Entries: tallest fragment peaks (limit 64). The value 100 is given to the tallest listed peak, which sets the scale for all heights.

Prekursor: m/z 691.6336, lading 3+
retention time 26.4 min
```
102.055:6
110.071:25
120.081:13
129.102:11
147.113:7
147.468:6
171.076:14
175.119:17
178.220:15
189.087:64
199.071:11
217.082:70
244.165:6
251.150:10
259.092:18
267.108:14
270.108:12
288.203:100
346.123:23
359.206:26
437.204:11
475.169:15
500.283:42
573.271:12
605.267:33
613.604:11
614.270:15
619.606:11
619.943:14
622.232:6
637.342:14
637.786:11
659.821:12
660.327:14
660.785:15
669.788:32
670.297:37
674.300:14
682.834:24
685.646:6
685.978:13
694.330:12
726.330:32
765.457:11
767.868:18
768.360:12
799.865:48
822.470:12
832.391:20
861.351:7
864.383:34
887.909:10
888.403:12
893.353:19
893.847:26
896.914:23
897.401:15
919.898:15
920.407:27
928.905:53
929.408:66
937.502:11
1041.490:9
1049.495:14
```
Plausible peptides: {"SEEEFIEHC(+57.02)QM(+15.99)HPDLR": "tentative, 50%", "SEEEFLEHC(+57.02)QM(+15.99)HPDLR": "tentative, 50%"}
Assigned peaks under the best match: y1 = 175.119 | y2 = 288.203 | y4 = 500.283 | y5 = 637.342 | y9^2+ = 605.267 | y10^2+ = 669.788 | y11^2+ = 726.330 | y12^2+ = 799.865 | y14^2+ = 928.905 | y14^3+ = 619.606 | b2 = 217.082 | b3 = 346.123 | b4 = 475.169 | b5 = 622.232 | b14^2+ = 893.353 | y9-CH4SO^2+ = 573.271 | y10-CH4SO^2+ = 637.786 | y10-H2O^2+ = 660.785 | y11-CH4SO^2+ = 694.330 | y12-CH4SO^2+ = 767.868 | y14-CH4SO^2+ = 896.914 | y14-H2O^2+ = 919.898 | b2-H2O = 199.071 | a2 = 189.087 | prec-CH4SO^3+ = 670.297 | internal EE = 259.092 | internal EH = 267.108 | imm(E) = 102.055 | imm(H) = 110.071 | imm(F) = 120.081 | y14^3+ 13C = 619.943 | y12-CH4SO^2+ 13C = 768.360 | b14^2+ 13C = 893.847 | y14-CH4SO^2+ 13C = 897.401 | y14-H2O^2+ 13C = 920.407 | y14^2+ 13C = 929.408

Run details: Experimental condition: run type: standard; material: synthetic tryptic peptide pool. Instrument: Orbitrap Fusion ETD; fragmentation: HCD. Sample: chemically synthesised peptides.